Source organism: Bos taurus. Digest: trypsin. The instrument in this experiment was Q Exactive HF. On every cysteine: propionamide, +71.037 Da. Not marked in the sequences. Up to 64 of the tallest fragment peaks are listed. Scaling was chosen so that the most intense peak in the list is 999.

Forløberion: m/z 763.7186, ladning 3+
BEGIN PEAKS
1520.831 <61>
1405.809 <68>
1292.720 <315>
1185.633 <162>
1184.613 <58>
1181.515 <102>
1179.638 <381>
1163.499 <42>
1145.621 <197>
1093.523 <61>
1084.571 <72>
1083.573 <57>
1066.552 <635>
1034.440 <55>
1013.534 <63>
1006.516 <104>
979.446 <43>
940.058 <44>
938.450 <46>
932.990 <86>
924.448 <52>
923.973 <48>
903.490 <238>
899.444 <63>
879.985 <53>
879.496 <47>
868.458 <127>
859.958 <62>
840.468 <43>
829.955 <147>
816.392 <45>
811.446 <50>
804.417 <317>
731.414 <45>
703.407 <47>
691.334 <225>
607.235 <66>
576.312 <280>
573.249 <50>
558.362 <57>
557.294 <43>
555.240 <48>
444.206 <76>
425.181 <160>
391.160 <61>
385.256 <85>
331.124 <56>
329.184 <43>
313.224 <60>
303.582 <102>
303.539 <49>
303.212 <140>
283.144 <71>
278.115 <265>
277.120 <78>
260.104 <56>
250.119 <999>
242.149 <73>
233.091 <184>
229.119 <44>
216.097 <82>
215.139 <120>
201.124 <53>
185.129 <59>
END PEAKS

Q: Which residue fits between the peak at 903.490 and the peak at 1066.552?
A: Subtraction gives 163.062, which matches the residue mass of tyrosine (Y) (163.063).

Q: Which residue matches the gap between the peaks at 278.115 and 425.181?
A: Gap: 147.066 | Match: phenylalanine (F) | Residue mass: 147.068

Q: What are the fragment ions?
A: {"303.212": "y2", "576.312": "y5", "691.334": "y6", "804.417": "y7", "903.490": "y8", "1066.552": "y9", "1179.638": "y10", "1292.720": "y11", "1405.809": "y12", "703.407": "y12++", "1520.831": "y13", "811.446": "y14++", "868.458": "y15++", "932.990": "y16++", "1006.516": "y17++", "278.115": "b2", "425.181": "b3", "859.958": "y15-NH3++", "923.973": "y16-H2O++", "260.104": "b2-H2O", "250.119": "a2", "201.124": "internal DI-CO", "216.097": "internal NT", "229.119": "internal DI", "277.120": "internal FE", "331.124": "internal NTD", "391.160": "internal FEN", "444.206": "internal NTDI"}

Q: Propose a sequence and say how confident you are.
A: NYFENTDILIYVIDSADRK
Assignment confidence: 0.99

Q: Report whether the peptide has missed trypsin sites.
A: 1 missed, following R18.

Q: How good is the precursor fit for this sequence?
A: With a calculated m/z of 763.7181, the error comes to +0.7 ppm.